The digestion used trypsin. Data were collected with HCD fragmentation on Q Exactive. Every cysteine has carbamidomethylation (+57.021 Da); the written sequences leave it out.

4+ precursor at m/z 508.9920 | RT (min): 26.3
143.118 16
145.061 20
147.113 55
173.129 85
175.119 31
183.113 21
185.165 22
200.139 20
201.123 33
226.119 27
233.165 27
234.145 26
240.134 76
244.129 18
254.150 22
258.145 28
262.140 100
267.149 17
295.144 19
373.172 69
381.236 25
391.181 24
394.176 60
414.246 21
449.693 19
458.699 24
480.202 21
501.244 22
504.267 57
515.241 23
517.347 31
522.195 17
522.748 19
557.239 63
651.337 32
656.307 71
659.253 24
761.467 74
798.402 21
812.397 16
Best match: unidentified
Precursor neutral mass: 2031.939 Da